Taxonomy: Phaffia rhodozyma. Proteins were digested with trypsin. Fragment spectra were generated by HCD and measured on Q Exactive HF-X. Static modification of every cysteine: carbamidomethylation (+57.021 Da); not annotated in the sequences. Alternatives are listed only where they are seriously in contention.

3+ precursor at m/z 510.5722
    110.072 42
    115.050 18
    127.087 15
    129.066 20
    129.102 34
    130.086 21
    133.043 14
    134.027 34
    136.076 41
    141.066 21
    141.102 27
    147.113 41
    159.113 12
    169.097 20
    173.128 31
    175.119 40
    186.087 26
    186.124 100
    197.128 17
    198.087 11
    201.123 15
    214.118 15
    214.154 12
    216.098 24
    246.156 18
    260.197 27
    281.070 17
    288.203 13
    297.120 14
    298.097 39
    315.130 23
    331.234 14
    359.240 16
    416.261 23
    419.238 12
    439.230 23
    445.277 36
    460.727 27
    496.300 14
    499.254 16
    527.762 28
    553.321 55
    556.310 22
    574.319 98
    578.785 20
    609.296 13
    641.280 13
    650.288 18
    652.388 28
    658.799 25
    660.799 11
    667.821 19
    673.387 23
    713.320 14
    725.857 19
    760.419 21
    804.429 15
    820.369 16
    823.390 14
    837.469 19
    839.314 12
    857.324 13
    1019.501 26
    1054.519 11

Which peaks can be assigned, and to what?
mz,ion
147.11,y1+ +K
260.20,y2+ +L
331.23,y3+ +A
445.28,y4+ +N
574.32,y5+ +E
673.39,y6+ +V
760.42,y7+ +S
1019.50,y10+ +GSD
578.79,y11++ +H
658.80,y12++ +C
214.12,b2+ +NV
857.32,b8+
129.10,y1-H2O+
130.09,y1-NH3+
556.31,y5-H2O+
650.29,y12-NH3++
839.31,b8-H2O+
186.12,a2+
297.12,int ENA-H2O
315.13,int ENA
110.07,imm H
133.04,imm C(cam)

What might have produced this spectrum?
NVCHGSDSVENALK
Posterior probability: 0.99
Could also be: none